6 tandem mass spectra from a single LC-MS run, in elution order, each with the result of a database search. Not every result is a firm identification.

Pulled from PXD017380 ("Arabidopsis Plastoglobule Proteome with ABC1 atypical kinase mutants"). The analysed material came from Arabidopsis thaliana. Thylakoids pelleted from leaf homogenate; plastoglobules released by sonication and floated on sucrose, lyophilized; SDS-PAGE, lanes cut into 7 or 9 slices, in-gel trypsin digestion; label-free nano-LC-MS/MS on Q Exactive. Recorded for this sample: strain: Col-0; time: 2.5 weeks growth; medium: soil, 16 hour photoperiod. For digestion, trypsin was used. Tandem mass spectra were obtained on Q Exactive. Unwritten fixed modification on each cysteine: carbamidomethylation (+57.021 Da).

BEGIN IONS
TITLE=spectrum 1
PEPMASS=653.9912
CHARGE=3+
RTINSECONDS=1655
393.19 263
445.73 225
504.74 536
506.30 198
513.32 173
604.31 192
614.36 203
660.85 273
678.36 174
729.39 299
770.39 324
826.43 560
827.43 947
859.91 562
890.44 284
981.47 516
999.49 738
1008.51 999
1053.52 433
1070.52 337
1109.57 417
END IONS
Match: ELNSGLRNDAPDTAIAM[Oxidation]R
Reliability: tentative
Labelled peaks: y(3)+ at 393.19; y(6)+ at 678.36; y(8)+ at 890.44; y(8)++ at 445.73; b(9)+ at 999.49; b(10)+ at 1070.52; y(7)-CH4SO+ at 729.39; b(9)-H2O+ at 981.47

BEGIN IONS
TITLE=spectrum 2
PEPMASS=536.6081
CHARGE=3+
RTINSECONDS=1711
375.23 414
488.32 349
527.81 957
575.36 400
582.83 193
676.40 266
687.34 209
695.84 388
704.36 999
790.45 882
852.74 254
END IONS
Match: SLDEMNKNTSILSR
Reliability: good
Labelled peaks: y(3)+ at 375.23; y(4)+ at 488.32; y(5)+ at 575.36; y(6)+ at 676.40; y(7)+ at 790.45; y(12)++ at 704.36; y(12)-NH3++ at 695.84

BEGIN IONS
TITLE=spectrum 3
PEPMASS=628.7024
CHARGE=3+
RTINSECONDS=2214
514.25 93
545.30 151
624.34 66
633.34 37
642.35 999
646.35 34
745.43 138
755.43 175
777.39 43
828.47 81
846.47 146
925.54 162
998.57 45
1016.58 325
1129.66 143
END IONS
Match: ALAKDFVTLGLLPPTAEK
Reliability: good
Labelled peaks: y(5)+ at 545.30; y(6)+ at 642.35; y(7)+ at 755.43; y(9)+ at 925.54; b(6)+ at 646.35; b(7)+ at 745.43; b(8)+ at 846.47; b(10)+ at 1016.58; b(11)+ at 1129.66; y(6)-H2O+ at 624.34; b(8)-H2O+ at 828.47; b(10)-H2O+ at 998.57

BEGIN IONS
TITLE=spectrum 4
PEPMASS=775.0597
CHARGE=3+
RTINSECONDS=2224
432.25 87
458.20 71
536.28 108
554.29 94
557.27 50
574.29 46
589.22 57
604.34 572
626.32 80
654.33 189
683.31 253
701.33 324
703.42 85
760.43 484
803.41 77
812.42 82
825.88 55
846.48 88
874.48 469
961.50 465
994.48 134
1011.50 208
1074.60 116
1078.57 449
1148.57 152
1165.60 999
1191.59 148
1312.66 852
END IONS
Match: QTGAPVM[Oxidation]PNVFSGFNGVTASVAR
Reliability: good
Labelled peaks: y(4)+ at 432.25; y(6)+ at 604.34; y(7)+ at 703.42; y(8)+ at 760.43; y(9)+ at 874.48; y(11)+ at 1078.57; y(12)+ at 1165.60; y(13)+ at 1312.66; b(6)+ at 554.29; b(7)+ at 701.33; b(10)+ at 1011.50; y(12)-NH3+ at 1148.57; y(12)-H2O++ at 574.29; y(16)-NH3++ at 803.41; b(6)-H2O+ at 536.28; b(7)-H2O+ at 683.31; b(10)-NH3+ at 994.48; PVM[Oxidation]PNV internal at 654.33

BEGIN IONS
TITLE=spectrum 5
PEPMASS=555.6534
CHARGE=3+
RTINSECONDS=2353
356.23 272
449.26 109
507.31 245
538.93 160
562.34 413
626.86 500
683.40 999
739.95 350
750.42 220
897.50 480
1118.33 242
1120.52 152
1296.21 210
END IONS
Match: DALIELLFKDGKFR
Reliability: firm
Labelled peaks: y(4)+ at 507.31; y(6)+ at 750.42; y(7)+ at 897.50; y(9)++ at 562.34; y(10)++ at 626.86; y(11)++ at 683.40; y(12)++ at 739.95

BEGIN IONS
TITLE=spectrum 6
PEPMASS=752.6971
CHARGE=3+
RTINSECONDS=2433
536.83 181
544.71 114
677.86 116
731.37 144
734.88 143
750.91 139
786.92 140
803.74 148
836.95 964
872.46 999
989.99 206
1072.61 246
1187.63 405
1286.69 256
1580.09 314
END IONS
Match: DYSM[Oxidation]ATADVVDAEVRELVEK
Reliability: good
Labelled peaks: y(9)+ at 1072.61; y(10)+ at 1187.63; y(11)+ at 1286.69; y(13)++ at 750.91; y(15)++ at 836.95; y(16)++ at 872.46